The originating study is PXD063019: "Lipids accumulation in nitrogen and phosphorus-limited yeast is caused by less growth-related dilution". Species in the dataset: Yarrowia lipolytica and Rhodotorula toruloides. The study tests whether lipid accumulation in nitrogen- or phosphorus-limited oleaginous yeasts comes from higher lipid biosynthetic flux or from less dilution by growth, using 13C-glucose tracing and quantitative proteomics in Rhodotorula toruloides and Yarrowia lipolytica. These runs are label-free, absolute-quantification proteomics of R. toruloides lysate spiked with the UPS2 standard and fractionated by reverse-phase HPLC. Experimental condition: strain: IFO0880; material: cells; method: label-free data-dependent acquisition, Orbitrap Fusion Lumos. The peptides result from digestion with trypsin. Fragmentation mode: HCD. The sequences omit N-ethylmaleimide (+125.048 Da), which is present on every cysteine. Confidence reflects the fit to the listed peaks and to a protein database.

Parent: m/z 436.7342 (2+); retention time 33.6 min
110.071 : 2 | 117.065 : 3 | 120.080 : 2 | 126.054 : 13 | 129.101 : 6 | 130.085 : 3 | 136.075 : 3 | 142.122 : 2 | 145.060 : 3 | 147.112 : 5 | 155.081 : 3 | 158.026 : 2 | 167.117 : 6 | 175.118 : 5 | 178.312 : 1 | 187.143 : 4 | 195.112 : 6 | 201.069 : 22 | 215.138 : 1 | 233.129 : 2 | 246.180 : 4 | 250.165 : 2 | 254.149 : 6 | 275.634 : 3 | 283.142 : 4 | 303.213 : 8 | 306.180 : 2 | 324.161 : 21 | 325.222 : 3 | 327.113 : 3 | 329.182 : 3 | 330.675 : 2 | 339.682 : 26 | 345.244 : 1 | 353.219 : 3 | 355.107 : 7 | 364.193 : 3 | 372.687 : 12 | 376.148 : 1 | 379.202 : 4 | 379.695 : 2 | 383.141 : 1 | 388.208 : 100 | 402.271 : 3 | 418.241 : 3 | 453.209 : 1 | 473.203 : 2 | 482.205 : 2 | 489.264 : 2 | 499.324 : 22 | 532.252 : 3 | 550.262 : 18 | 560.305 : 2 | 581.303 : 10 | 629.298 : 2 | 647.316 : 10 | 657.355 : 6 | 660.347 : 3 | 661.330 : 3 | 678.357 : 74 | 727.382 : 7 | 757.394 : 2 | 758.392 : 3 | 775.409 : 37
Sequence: PPPYDRK (prob. 0.99)
Modified residues: none | Explained intensity: 58% | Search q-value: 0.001 | Peptide ends: one end was not made by the enzyme | Stretches of unproven order: none
Annotated peaks:
| m/z | ion |
|---|---|
| 129.101 | y1-H2O |
| 130.085 | y1-NH3 |
| 136.075 | Imm-Y |
| 147.112 | y1 |
| 167.117 | a2 |
| 195.112 | b2 |
| 303.213 | y2 |
| 330.675 | y5-H2O^2+ |
| 339.682 | y5^2+ |
| 376.148 | int(PYD) |
| 379.202 | y6-H2O^2+ |
| 379.695 | y6-NH3^2+ |
| 388.208 | y6^2+ |
| 418.241 | y3 |
| 473.203 | int(PPYD) |
| 532.252 | int(PYDR) |
| 581.303 | y4 |
| 660.347 | y5-H2O |
| 661.330 | y5-NH3 |
| 678.357 | y5 |
| 757.394 | y6-H2O |
| 775.409 | y6 |